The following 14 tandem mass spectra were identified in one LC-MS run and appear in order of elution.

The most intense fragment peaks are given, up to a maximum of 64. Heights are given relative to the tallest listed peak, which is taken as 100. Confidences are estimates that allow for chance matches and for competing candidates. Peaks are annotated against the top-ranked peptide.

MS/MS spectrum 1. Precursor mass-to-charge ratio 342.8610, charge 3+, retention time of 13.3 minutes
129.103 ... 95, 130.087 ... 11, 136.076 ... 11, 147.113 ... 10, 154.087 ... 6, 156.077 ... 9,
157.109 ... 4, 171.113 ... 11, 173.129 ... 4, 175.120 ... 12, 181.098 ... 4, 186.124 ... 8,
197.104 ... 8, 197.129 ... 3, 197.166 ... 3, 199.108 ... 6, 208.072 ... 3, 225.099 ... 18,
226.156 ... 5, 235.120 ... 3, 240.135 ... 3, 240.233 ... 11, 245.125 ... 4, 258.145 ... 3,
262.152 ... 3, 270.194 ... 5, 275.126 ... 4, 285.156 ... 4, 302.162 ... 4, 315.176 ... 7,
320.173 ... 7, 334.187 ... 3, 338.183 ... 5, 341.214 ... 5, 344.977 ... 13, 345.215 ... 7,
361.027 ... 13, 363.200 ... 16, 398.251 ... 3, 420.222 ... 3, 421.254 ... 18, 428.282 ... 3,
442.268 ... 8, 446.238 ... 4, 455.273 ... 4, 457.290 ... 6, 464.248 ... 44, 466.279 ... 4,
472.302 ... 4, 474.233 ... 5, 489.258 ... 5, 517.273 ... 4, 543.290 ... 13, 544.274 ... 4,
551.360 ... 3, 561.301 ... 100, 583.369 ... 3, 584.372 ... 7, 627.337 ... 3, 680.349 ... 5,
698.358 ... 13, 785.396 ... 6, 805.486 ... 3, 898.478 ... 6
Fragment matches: 561.301 is y5; 464.248 is y4; 363.200 is y3; 698.358 is y6; 543.290 is y5-H2O; 175.120 is y1; 320.173 is int. LSH-H2O; 898.478 is y8; 785.396 is y7; 338.183 is int. LSH; 680.349 is y6-H2O; 466.279 is b4; 157.109 is y1-H2O; 544.274 is y5-NH3; 245.125 is y2-NH3; 446.238 is y4-H2O; 262.152 is y2
Ranking:
1. KLSHPTTSR, 0.99
Theoretical neutral mass: 1025.5618 Da | Mass error: -0.6 ppm | Measured neutral mass: 1025.561 Da | Order taken from the database: none

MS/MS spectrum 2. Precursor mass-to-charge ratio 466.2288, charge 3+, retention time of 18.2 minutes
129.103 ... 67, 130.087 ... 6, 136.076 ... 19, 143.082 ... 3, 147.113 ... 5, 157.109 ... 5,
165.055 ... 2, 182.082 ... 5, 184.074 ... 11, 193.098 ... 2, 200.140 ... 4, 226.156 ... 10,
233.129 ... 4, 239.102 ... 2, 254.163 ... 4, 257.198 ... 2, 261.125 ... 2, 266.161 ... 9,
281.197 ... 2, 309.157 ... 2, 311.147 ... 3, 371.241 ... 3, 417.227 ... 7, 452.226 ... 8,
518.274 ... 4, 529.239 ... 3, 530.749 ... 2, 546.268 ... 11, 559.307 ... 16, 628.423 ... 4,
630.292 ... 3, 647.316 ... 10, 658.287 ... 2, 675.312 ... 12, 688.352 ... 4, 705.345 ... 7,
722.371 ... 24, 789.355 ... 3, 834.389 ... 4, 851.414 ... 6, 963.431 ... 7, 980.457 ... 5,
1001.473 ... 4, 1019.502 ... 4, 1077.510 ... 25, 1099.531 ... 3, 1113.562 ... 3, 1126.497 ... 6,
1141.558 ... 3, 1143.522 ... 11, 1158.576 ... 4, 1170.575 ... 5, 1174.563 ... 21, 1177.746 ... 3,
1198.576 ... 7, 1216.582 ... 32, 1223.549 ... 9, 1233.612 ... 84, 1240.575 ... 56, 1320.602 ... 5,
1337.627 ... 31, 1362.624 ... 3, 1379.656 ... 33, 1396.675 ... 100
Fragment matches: 1396.675 is precursor; 1240.575 is y10; 722.371 is y6; 136.076 is immonium Y; 675.312 is b5; 1143.522 is y9; 546.268 is b4; 647.316 is a5; 1223.549 is y10-NH3; 452.226 is y4; 705.345 is y6-NH3; 417.227 is b3; 1198.576 is b10-NH3; 963.431 is y8-NH3; 851.414 is y7; 1126.497 is y9-NH3; 980.457 is y8; 182.082 is y1; 518.274 is a4; 254.163 is b2; 834.389 is y7-NH3; 1158.576 is b9; 1141.558 is b9-NH3; 529.239 is b4-NH3; 789.355 is b6; 658.287 is b5-NH3; 239.102 is y2
Ranking:
1. RPYEENRGRGY, 0.99
Theoretical neutral mass: 1395.6644 Da | Mass error: +0.2 ppm | Measured neutral mass: 1395.665 Da | Order taken from the database: G8-R9

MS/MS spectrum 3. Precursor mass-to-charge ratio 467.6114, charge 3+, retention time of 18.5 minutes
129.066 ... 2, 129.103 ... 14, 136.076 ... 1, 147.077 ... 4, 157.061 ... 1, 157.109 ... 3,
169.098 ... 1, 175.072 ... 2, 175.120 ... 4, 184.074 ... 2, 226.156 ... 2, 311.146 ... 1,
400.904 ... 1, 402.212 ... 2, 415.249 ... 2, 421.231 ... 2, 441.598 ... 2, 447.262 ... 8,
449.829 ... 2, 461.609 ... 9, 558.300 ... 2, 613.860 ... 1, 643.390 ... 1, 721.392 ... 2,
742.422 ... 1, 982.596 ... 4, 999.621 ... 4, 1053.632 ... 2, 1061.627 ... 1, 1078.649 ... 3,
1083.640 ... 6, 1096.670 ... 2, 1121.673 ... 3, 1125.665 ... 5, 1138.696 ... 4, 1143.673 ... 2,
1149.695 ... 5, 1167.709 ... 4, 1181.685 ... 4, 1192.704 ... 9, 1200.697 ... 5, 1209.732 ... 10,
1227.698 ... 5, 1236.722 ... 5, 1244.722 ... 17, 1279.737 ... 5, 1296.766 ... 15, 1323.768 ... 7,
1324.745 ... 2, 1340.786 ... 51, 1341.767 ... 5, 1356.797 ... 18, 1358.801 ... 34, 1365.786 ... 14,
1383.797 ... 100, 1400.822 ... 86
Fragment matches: 1400.822 is precursor; 1296.766 is y12-NH3; 1209.732 is y11-NH3; 461.609 is precursor-H2O 3+; 1125.665 is b11; 982.596 is y9-NH3; 147.077 is a2; 999.621 is y9; 1138.696 is y10-NH3; 175.120 is y1; 157.109 is y1-H2O; 175.072 is b2; 402.212 is b4; 558.300 is b6; 613.860 is b12 2+; 742.422 is b8; 157.061 is b2-H2O
Ranking:
1. SSARVGLARARTR, 0.90
Theoretical neutral mass: 1399.8120 Da | Mass error: +0.2 ppm | Measured neutral mass: 1399.812 Da | Order taken from the database: A3-R4, V5-G6, L7-A8, R9-R11

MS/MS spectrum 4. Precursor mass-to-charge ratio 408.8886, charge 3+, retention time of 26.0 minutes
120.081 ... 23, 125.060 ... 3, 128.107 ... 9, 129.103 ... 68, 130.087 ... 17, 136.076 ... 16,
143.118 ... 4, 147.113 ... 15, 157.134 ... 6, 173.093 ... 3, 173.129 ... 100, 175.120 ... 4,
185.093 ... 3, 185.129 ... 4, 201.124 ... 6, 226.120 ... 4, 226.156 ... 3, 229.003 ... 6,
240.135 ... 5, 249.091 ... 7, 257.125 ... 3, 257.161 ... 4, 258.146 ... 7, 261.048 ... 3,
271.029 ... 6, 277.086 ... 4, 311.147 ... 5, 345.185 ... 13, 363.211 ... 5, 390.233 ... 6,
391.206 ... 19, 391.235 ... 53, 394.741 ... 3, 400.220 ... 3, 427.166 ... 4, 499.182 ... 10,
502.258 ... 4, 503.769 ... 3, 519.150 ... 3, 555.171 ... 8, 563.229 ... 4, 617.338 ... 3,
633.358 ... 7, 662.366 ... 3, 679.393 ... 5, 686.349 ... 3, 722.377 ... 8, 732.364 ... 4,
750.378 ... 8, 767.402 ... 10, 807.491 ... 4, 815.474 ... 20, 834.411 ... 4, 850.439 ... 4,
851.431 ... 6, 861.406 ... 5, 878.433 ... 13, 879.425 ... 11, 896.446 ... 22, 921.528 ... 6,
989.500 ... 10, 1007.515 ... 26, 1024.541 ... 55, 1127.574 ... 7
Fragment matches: 173.129 is a2; 129.103 is y1-H2O; 1024.541 is y8; 1007.515 is y8-NH3; 120.081 is immonium F; 130.087 is y1-NH3; 147.113 is y1; 258.146 is y2-NH3; 921.528 is y7; 201.124 is b2; 679.393 is y5; 257.161 is y2-H2O; 502.258 is int. CNKR; 807.491 is y6; 503.769 is y8-H2O 2+; 662.366 is y5-NH3
Ranking:
1. SICNKRFTQK, 0.99
Theoretical neutral mass: 1223.6445 Da | Mass error: -0.4 ppm | Measured neutral mass: 1223.644 Da | Order taken from the database: S1-I2, R6-Q9

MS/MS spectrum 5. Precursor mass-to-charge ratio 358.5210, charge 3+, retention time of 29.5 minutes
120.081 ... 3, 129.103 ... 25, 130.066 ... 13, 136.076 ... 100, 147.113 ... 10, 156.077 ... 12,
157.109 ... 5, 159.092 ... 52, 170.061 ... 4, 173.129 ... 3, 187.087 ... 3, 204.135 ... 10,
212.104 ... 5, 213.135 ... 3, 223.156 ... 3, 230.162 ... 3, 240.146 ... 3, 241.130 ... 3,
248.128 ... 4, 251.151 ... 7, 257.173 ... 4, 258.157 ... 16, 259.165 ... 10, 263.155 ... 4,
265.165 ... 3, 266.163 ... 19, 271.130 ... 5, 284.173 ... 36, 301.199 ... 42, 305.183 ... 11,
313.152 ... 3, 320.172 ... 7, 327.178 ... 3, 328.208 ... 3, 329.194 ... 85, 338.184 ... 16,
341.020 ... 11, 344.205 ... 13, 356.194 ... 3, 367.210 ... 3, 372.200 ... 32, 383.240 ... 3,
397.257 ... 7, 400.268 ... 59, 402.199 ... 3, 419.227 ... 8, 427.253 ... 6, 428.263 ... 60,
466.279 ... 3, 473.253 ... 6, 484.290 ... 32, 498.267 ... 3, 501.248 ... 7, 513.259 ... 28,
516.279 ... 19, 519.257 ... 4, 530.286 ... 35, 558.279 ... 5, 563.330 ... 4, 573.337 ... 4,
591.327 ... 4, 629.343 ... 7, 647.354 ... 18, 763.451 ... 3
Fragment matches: 159.092 is immonium W; 530.286 is a4; 372.200 is b3; 129.103 is y1-H2O; 516.279 is y5; 258.157 is b2; 344.205 is a3; 305.183 is y3; 147.113 is y1; 204.135 is y2; 419.227 is y4; 558.279 is b4; 271.130 is b4-NH3 2+; 240.146 is b2-H2O; 313.152 is int. PNT; 241.130 is b2-NH3; 230.162 is a2; 402.199 is y4-NH3; 498.267 is y5-H2O
Ranking:
1. RTNWPNTGK, 0.99
Theoretical neutral mass: 1072.5414 Da | Mass error: -0.2 ppm | Measured neutral mass: 1072.541 Da | Order taken from the database: R1-T2
Probably mixed in: RTAVYSLHK, 3+, precursor 358.87. Ions: 284.173 is y2; 329.194 is b3; 397.257 is y3; 428.263 is b4; 484.290 is y4; 591.327 is b5; 647.354 is y5

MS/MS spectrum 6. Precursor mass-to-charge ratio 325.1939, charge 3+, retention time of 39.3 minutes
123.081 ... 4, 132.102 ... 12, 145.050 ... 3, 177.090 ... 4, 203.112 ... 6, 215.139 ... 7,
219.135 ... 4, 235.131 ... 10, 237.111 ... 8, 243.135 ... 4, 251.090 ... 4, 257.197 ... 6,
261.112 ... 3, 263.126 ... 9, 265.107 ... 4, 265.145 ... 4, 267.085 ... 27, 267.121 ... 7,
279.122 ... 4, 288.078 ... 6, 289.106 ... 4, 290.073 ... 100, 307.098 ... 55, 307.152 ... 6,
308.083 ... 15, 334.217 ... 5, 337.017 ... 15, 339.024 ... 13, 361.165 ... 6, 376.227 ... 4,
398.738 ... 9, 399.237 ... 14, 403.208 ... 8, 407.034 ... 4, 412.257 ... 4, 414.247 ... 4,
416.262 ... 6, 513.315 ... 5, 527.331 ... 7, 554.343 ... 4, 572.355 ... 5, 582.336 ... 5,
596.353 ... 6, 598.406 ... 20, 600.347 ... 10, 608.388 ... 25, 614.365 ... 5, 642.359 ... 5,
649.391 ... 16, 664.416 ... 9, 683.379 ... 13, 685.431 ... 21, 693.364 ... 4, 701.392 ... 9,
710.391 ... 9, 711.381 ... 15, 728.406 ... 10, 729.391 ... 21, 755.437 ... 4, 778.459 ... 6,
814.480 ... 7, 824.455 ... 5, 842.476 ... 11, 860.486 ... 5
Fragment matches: 608.388 is b5-H2O; 399.237 is b3; 132.102 is y1; 842.476 is b7; 527.331 is b4; 215.139 is a2; 814.480 is a7; 860.486 is y7; 243.135 is b2; 219.135 is y2; 755.437 is b6
Ranking:
1. LERKVESL, 0.90
Theoretical neutral mass: 972.5604 Da | Mass error: -0.5 ppm | Measured neutral mass: 972.560 Da | Order taken from the database: V5-E6

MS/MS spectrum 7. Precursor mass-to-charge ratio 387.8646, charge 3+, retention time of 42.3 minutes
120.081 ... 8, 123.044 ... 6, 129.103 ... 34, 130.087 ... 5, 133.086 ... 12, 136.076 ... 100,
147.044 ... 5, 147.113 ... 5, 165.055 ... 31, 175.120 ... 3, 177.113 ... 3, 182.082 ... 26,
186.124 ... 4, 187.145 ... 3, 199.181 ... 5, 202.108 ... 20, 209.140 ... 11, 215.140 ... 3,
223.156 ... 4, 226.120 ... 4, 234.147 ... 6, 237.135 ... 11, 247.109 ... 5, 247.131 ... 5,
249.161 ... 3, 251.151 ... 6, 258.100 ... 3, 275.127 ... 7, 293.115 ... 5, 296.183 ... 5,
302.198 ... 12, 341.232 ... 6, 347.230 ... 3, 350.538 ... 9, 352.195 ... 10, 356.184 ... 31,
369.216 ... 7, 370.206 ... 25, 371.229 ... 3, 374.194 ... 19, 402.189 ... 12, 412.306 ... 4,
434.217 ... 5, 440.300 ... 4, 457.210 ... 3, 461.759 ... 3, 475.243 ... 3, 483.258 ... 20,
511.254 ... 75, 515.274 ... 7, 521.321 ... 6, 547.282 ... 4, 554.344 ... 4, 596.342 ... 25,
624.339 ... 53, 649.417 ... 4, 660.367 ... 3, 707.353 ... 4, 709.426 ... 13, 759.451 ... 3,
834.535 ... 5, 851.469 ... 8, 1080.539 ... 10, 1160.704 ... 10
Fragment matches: 136.076 is immonium Y; 511.254 is b4; 624.339 is b5; 356.184 is b3-H2O; 182.082 is y1; 596.342 is a5; 483.258 is a4; 374.194 is b3; 209.140 is a2; 237.135 is b2; 851.469 is b7; 275.127 is int. HH; 369.216 is b6 2+; 251.151 is int. HL; 293.115 is y2-H2O; 247.131 is int. HH-CO; 223.156 is int. HL-CO
Ranking:
1. HVHHLINEY, 0.99
Theoretical neutral mass: 1160.5727 Da | Mass error: -0.6 ppm | Measured neutral mass: 1160.572 Da | Order taken from the database: H1-V2

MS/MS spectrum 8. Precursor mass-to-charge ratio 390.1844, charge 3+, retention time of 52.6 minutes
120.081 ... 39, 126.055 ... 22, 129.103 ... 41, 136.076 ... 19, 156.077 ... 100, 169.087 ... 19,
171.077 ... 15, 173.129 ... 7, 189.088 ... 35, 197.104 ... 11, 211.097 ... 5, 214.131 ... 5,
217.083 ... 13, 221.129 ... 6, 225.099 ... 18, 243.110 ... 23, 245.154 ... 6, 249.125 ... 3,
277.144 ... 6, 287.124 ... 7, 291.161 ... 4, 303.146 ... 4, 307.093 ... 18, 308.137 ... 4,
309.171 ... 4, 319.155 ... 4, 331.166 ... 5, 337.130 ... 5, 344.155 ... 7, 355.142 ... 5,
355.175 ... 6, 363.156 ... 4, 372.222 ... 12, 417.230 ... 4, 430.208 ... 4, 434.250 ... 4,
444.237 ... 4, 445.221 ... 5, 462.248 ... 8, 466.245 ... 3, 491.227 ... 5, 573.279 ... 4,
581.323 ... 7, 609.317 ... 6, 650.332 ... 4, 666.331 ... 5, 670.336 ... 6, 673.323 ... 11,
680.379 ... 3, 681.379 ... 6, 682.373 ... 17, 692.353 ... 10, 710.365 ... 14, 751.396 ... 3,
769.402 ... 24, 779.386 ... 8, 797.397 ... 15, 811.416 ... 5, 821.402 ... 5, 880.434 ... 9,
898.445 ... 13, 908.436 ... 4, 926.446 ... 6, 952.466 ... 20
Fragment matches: 156.077 is y1; 120.081 is immonium F; 189.088 is a2; 243.110 is y2; 952.466 is y8; 225.099 is y2-H2O; 898.445 is a8; 217.083 is b2; 462.248 is int. GRFT; 344.155 is y3; 926.446 is b8; 491.227 is y4; 908.436 is b8-H2O; 430.208 is b4
Ranking:
1. SEGRFTFTSH, 0.99
Theoretical neutral mass: 1167.5309 Da | Mass error: +0.4 ppm | Measured neutral mass: 1167.531 Da | Order taken from the database: S1-E2, G3-R4, F5-T6

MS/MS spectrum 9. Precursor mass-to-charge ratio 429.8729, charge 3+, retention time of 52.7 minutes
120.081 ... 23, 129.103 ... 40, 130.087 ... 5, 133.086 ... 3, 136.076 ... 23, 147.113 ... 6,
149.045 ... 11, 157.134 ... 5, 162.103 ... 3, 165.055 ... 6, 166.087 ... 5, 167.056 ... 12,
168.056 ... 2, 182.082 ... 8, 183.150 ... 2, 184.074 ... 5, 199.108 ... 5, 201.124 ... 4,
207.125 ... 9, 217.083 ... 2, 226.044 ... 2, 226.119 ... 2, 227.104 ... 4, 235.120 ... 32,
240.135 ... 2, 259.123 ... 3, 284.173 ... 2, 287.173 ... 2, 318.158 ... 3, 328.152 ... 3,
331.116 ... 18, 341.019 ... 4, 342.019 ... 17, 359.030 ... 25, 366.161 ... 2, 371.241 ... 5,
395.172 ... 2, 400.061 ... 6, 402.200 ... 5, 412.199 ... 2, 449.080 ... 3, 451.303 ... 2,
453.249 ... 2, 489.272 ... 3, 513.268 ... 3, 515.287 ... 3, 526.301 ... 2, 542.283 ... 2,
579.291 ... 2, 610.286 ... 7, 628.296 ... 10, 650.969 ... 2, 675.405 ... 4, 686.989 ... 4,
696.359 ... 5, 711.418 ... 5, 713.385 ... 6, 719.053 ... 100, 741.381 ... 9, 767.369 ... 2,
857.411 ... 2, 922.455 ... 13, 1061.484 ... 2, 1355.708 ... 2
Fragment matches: 136.076 is immonium Y; 922.455 is y8; 182.082 is y1; 696.359 is y6; 366.161 is b3
Ranking:
1. MPHPETGKDLY, 0.90
Theoretical neutral mass: 1286.5965 Da | Mass error: +0.3 ppm | Measured neutral mass: 1286.597 Da | Order taken from the database: M1-H3, P4-E5, T6-L10

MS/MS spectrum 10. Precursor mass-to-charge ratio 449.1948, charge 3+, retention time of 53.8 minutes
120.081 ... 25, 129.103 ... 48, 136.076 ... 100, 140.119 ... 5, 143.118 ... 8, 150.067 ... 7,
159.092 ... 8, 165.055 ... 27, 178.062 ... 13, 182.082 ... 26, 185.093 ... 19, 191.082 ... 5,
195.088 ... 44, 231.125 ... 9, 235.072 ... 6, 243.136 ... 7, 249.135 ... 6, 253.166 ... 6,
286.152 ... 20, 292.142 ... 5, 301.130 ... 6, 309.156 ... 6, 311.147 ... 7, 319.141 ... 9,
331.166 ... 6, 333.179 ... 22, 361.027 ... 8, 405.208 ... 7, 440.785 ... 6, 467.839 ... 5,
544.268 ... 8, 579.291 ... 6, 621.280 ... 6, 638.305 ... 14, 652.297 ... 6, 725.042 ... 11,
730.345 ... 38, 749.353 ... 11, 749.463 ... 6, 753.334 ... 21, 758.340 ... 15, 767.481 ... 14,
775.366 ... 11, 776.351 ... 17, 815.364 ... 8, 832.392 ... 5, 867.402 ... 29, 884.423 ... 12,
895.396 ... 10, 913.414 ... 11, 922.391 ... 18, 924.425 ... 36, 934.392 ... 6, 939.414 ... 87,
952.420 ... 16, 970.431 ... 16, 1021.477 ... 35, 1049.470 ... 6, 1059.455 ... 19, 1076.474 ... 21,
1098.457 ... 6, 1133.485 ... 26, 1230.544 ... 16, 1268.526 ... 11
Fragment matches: 136.076 is immonium Y; 939.414 is y6; 1133.485 is y8; 182.082 is y1; 753.334 is y5; 1076.474 is y7; 185.093 is a2; 1059.455 is y7-NH3; 922.391 is y6-NH3; 1230.544 is y9; 638.305 is y4; 749.353 is int. PGHWDR; 319.141 is y2; 159.092 is immonium W; 311.147 is y4-NH3 2+; 301.130 is y2-H2O; 621.280 is y4-NH3; 292.142 is int. PGH
Ranking:
1. DPGHWDRYHY, 0.99
Theoretical neutral mass: 1344.5636 Da | Mass error: -0.8 ppm | Measured neutral mass: 1344.563 Da | Order taken from the database: R7-Y8

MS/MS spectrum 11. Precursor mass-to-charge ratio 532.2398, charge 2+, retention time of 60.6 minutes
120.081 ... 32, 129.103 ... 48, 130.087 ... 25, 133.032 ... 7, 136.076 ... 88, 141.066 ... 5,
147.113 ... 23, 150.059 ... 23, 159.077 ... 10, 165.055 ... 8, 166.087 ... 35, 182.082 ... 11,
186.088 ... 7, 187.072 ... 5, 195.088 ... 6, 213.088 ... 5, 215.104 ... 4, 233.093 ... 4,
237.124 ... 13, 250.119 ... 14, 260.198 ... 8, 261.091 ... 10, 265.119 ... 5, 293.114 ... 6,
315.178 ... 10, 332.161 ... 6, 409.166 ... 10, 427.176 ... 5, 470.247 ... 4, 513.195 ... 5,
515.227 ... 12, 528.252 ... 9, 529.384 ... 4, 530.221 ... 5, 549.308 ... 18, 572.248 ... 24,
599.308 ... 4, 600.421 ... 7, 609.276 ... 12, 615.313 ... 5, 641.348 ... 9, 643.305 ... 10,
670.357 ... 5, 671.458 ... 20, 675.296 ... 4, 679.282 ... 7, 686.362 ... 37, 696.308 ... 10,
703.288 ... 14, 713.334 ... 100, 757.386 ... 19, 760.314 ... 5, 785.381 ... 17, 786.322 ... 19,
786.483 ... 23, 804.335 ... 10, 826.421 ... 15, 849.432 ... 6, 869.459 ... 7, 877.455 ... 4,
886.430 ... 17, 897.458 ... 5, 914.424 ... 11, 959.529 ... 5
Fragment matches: 150.059 is y1; 757.386 is a7; 886.430 is a8; 785.381 is b7; 914.424 is b8; 261.091 is y2-H2O; 643.305 is b5; 530.221 is b4; 513.195 is b4-NH3; 615.313 is a5
Ranking:
1. DERELAAEM, 0.90
Theoretical neutral mass: 1062.4652 Da | Mass error: -0.1 ppm | Measured neutral mass: 1062.465 Da | Order taken from the database: D1-E4

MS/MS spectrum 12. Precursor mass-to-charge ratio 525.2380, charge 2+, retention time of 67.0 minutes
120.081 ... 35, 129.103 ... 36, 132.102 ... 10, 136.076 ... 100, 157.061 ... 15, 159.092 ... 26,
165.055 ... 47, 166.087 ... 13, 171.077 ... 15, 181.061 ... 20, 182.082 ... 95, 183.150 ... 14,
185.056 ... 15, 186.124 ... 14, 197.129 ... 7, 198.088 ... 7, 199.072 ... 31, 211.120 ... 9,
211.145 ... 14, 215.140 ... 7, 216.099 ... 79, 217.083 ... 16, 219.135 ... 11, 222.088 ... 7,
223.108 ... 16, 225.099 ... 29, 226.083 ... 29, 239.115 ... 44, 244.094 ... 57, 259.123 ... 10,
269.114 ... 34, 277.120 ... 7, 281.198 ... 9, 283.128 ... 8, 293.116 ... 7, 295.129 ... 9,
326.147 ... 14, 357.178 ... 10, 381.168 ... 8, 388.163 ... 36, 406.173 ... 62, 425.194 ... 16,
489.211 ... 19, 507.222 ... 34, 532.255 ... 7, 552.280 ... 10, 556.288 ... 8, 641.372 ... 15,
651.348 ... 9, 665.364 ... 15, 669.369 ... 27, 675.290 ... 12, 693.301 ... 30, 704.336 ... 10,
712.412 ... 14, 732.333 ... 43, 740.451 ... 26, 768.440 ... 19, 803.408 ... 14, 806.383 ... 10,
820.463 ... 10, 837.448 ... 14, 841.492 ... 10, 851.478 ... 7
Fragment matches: 136.076 is immonium Y; 182.082 is y1; 216.099 is a2; 406.173 is y3; 244.094 is b2; 239.115 is int. TH; 388.163 is y3-H2O; 507.222 is y4; 269.114 is y2; 693.301 is y5; 226.083 is b2-H2O; 225.099 is int. HS; 159.092 is immonium W; 489.211 is y4-H2O; 425.194 is int. WTH; 326.147 is int. THS; 675.290 is y5-H2O; 806.383 is y6; 357.178 is b3; 211.120 is int. TH-CO
Ranking:
1. NEIWTHSY, 0.99
Theoretical neutral mass: 1048.4614 Da | Mass error: +0.0 ppm | Measured neutral mass: 1048.461 Da | Order taken from the database: N1-E2

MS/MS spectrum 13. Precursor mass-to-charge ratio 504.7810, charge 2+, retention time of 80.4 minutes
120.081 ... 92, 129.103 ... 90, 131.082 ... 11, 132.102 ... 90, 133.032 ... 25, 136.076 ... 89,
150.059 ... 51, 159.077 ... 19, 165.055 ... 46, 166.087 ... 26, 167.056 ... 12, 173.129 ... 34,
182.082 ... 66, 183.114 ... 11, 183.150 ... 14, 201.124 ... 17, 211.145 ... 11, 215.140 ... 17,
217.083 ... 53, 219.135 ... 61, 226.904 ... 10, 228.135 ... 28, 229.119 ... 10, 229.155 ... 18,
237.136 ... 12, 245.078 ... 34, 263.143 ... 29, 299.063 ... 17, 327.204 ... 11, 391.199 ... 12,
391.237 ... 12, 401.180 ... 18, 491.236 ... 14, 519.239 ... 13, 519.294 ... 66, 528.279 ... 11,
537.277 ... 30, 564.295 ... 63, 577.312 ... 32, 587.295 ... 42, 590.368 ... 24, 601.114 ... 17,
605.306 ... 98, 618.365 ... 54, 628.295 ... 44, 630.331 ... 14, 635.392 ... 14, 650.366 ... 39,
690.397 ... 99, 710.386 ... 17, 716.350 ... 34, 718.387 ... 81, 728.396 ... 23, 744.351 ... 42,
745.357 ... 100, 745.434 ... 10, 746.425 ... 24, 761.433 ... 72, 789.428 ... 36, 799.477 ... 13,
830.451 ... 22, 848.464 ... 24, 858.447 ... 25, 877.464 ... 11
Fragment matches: 132.102 is y1; 136.076 is immonium Y; 519.294 is b5; 618.365 is b6; 263.143 is y2; 746.425 is b7; 590.368 is a6; 391.199 is y3; 391.237 is b3; 877.464 is b8
Ranking:
1. KYVGAVQML, 0.99
Theoretical neutral mass: 1007.5474 Da | Mass error: +0.1 ppm | Measured neutral mass: 1007.547 Da | Order taken from the database: K1-V3, G4-A5

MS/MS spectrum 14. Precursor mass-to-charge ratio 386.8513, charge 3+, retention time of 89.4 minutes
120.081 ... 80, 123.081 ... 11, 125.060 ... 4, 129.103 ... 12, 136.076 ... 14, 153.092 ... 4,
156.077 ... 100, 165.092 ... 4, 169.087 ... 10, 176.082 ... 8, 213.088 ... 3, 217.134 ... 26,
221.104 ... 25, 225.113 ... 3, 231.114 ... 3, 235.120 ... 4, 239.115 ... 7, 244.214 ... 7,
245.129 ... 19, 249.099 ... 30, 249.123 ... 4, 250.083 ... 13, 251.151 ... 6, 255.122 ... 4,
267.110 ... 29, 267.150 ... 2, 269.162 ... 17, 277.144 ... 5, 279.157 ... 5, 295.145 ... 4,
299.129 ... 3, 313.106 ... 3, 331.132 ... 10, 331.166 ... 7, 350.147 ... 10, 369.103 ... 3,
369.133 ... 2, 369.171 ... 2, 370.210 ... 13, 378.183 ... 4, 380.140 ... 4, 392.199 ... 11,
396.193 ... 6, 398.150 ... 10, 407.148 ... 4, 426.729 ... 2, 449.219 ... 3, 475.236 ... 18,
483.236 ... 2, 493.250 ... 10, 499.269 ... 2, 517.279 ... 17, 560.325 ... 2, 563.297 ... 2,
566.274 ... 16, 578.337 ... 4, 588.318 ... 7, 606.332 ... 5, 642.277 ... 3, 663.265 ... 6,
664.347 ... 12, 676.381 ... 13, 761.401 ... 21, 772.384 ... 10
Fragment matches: 156.077 is y1; 120.081 is immonium F; 761.401 is y6; 269.162 is y2; 517.279 is y4; 370.210 is y3; 664.347 is y5; 392.199 is int. PFF; 493.250 is int. PFFT; 398.150 is b3; 251.151 is y2-H2O; 396.193 is int. FFT; 606.332 is int. PFFTL; 378.183 is int. FFT-H2O; 380.140 is b3-H2O; 642.277 is b5; 499.269 is y4-H2O
Ranking:
1. MEHPFFTLH, 0.99
Theoretical neutral mass: 1157.5328 Da | Mass error: -0.6 ppm | Measured neutral mass: 1157.532 Da | Order taken from the database: M1-H3

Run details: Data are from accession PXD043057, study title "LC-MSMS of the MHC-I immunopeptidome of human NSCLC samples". The sample comes from Homo sapiens. Recorded for this sample: material: lung tumor tissue; clinical group: non-small cell lung carcinoma; extract: MHC class I immunoprecipitation (W6/32), eluted peptides. The samples were not digested with a protease. MS/MS acquired on orbitrap.